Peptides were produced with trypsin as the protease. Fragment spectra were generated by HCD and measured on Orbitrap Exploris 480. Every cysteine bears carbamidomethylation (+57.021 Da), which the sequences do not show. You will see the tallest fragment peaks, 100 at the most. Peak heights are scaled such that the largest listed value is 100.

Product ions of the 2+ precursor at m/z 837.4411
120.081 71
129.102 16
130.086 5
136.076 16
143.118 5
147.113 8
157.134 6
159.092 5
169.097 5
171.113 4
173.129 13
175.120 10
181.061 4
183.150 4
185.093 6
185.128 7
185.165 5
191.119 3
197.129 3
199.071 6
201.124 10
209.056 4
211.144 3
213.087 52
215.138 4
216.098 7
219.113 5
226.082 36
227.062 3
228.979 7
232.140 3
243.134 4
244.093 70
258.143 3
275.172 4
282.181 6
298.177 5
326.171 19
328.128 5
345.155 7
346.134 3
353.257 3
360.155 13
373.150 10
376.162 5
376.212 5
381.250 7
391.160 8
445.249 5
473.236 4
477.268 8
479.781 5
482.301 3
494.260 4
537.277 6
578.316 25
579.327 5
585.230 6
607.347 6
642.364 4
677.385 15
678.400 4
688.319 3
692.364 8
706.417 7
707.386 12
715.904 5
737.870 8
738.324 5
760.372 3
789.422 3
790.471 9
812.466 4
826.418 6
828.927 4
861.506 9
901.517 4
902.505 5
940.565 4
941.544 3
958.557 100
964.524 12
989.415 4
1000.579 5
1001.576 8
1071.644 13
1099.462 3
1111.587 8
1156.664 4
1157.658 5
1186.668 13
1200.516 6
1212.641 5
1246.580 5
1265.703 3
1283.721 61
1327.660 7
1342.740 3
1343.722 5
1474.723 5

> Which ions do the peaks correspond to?
y_9 at 958.557; F immonium at 120.081; b_2 at 244.093; y_12 at 1283.721; internal PD at 213.087; b_2-H2O at 226.082; y_5 at 578.316; internal PDL at 326.171; y_1-H2O at 129.102; y_6 at 677.385; internal VT-CO at 173.129; internal FPD at 360.155; y_11 at 1186.668; y_10 at 1071.644; y_13-NH3++ at 707.386; b_3-H2O at 373.150; internal VT at 201.124; y_7 at 790.471; y_8 at 861.506; y_4 at 477.268; y_1 at 147.113; b_3 at 391.160; a_2 at 216.098; internal AL at 185.128; internal PALV at 381.250; internal LPA at 282.181; internal PDLPAL at 607.347; internal AL-CO at 157.134; b_5-H2O at 585.230; internal PD-CO at 185.093; y_13++ at 715.904; y_9++ at 479.781; internal PA at 169.097; y_1-NH3 at 130.086; internal PDLPA at 494.260; y_12++ at 642.364; internal LP-CO at 183.150; y_2 at 275.172; p-NH3++ at 828.927; internal LP at 211.144; y_2-NH3 at 258.143; y_12-H2O at 1265.703; internal PALVT at 482.301

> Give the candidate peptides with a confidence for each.
ENFPDLPALVTTTQK (secure, 99%)

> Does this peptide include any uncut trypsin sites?
Zero.